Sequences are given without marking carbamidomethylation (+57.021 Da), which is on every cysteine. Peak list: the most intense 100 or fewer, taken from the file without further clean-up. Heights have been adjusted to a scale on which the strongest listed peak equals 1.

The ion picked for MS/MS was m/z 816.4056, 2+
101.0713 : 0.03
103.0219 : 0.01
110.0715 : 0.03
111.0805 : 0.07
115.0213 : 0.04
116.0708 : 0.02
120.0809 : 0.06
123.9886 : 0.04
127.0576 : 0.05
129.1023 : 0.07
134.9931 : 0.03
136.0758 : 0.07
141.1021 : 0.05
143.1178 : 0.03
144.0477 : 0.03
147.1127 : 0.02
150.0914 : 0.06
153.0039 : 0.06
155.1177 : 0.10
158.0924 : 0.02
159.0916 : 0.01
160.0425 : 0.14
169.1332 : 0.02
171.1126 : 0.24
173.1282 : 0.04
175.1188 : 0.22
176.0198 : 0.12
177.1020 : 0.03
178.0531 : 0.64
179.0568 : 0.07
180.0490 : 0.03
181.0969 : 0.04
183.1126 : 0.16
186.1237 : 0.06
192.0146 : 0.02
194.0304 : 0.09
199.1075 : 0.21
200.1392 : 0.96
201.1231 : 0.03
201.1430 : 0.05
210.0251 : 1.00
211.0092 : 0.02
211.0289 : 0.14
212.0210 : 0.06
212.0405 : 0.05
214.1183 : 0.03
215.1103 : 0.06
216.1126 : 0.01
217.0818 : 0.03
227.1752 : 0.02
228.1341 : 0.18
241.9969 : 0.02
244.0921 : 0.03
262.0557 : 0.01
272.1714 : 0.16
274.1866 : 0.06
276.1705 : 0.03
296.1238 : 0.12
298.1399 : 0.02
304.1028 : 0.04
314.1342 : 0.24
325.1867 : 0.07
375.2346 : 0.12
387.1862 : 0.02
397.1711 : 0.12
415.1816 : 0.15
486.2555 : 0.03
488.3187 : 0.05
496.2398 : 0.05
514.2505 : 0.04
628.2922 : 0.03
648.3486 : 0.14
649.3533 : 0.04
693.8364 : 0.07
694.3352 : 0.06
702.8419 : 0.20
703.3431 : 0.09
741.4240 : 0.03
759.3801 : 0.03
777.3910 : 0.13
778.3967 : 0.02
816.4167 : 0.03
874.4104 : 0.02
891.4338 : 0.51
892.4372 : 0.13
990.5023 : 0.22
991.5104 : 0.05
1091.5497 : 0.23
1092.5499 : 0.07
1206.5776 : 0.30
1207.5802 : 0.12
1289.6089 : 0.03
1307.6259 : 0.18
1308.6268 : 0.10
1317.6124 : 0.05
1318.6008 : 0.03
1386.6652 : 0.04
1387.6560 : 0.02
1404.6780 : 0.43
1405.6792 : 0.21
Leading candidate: NLPTDTVNECLTVR (prob. 99%)
Precursor mass error: -1.1 ppm | Matched intensity: 62% | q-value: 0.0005
Interpreted peaks:
200.14,a2
891.43,y7
1404.68,y12
1206.58,y10
314.13,internal PTD
171.11,internal PT-28
1091.55,y9
175.12,y1
990.50,y8
199.11,internal PT
1405.68,y12 isotope
702.84,y12^2+
228.13,b2
1307.63,y11
183.11,internal TV-18
415.18,internal PTDT
648.35,y5
777.39,y6
892.44,y7 isotope
296.12,internal PTD-18
375.23,y3
1207.58,y10 isotope
1308.63,y11 isotope
703.34,y12^2+ isotope
1092.55,y9 isotope
693.84,y12-18^2+
325.19,b3
274.19,y2
186.12,internal VN-28
694.34,y12-18^2+ isotope
991.51,y8 isotope
201.14,a2 isotope
488.32,y4
173.13,internal TV-28
514.25,internal PTDTV
181.10,internal PT-18
1386.67,y12-18
649.35,y5 isotope
628.29,internal PTDTVN
201.12,internal TV
1289.61,y11-18
217.08,internal TD
244.09,internal NE
214.12,internal VN
759.38,y13^2+
874.41,y7-17
158.09,y1-17
778.40,y6 isotope

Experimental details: In terms of species, the sample is from Macrostomum lignano. The study identifies the proteins behind temporary adhesion in the flatworm Macrostomum lignano. Adhesive footprints from intact and tail-amputated worms, deglycosylated tail tissue, and lectin PNA pull-downs with blocked-lectin controls were analysed by LC-MS/MS after digestion with different proteases. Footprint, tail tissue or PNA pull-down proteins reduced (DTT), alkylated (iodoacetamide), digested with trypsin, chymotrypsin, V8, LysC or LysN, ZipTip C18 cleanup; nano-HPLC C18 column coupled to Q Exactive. Sample details: strain: DV1; material: adhesive footprints. The peptides result from digestion with trypsin. Peptides were fragmented with HCD and the spectra were recorded on Q Exactive.